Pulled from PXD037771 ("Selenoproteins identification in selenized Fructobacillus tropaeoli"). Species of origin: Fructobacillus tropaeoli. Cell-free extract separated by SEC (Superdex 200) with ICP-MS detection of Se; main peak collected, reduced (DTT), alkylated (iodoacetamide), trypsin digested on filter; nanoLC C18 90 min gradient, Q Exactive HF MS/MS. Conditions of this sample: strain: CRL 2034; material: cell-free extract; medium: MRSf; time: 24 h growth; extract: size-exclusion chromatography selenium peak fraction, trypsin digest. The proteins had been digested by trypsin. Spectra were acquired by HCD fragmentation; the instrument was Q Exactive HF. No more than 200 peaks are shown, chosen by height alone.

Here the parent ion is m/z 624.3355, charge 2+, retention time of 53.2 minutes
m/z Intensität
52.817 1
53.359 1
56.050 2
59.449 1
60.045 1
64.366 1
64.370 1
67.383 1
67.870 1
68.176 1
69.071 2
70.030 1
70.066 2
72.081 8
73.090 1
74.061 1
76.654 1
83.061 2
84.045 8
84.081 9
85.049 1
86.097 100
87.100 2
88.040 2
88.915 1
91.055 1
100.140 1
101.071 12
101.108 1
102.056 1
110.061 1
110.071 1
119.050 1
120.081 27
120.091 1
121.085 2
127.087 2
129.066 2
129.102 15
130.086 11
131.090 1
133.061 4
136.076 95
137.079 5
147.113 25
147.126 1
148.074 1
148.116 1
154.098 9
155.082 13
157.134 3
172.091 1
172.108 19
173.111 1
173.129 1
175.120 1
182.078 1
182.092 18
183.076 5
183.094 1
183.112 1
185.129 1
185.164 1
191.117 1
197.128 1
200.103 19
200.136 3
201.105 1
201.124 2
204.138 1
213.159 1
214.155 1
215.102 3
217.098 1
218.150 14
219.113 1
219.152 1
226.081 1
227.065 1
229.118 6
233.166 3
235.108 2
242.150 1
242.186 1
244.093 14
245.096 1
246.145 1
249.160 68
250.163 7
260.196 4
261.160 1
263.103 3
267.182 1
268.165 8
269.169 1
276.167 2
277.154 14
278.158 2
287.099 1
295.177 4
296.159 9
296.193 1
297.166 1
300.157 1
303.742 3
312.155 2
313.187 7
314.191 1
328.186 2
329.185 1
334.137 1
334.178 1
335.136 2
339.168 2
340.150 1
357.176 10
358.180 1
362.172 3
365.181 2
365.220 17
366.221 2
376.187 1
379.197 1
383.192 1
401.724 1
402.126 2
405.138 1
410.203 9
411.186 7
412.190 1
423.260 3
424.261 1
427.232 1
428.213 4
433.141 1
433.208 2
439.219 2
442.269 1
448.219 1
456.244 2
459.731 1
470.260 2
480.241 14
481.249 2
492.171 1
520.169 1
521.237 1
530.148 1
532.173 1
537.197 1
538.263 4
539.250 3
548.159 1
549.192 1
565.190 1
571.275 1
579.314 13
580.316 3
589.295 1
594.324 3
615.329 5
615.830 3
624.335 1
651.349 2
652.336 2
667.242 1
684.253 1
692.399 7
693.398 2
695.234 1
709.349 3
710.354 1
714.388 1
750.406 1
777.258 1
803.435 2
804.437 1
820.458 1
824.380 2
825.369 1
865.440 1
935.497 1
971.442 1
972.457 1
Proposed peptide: QAIDQIVDFAK (almost certain, 99%)
Molecular formula: C56H90N14O18
Calculated monoisotopic mass: 1246.6558 Da
Error: +0.6 ppm
Intensity explained: 60%
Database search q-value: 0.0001
Protein's organism: Fructobacillus tropaeoli
Order not shown by the fragments: Q1-A2
Annotated peaks:
72.081	immonium V
84.045	immonium Q-NH3
84.081	immonium K-NH3
85.049	immonium Q-NH3 isotope
86.097	immonium L/I
87.100	immonium L/I isotope
88.040	immonium D
101.071	a1
101.108	immonium K
120.081	immonium F
121.085	immonium F isotope
129.102	y1-H2O
130.086	y1-NH3
131.090	y1-NH3 isotope
147.113	y1
148.116	y1 isotope
157.134	internal AI-CO
172.108	a2
173.111	a2 isotope
182.092	b2-H2O
183.076	b2-NH3
183.094	b2-H2O isotope
185.129	internal AI
185.164	internal IV-CO
191.117	internal FA-CO
200.103	b2
201.105	b2 isotope
201.124	y2-NH3
213.159	internal IV
214.155	internal QI-CO
215.102	internal VD
218.150	y2
219.113	internal FA
219.152	y2 isotope
229.118	internal ID
235.108	internal DF-CO
242.150	internal QI
244.093	internal DQ
245.096	internal DQ isotope
263.103	internal DF
295.177	b3-H2O
296.159	b3-NH3
297.166	b3-NH3 isotope
300.157	internal AID
313.187	b3
314.191	b3 isotope
328.186	internal IVD
334.137	internal DFA
357.176	internal IDQ
358.180	internal IDQ isotope
362.172	internal VDF
365.220	y3
366.221	y3 isotope
401.724	y7-H2O++
410.203	b4-H2O
411.186	b4-NH3
412.190	b4-NH3 isotope
428.213	b4
433.208	internal VDFA
456.244	internal DQIV
459.731	y8-NH3++
470.260	internal IDQI
480.241	y4
481.249	y4 isotope
538.263	b5-H2O
539.250	b5-NH3
579.314	y5
580.316	y5 isotope
615.329	parent-H2O++
615.830	parent-H2O++ isotope
624.335	parent++
651.349	b6-H2O
652.336	b6-NH3
692.399	y6
693.398	y6 isotope
803.435	y7-NH3
804.437	y7-NH3 isotope
820.458	y7
865.440	b8-H2O
Probable second peptide in the scan: YLFDDNGYLK, 2+, precursor 624.30. Ions: y2 260.196, b2 277.154, y3 423.260, y5 594.324, y6 709.349, y7 824.380, y8 971.442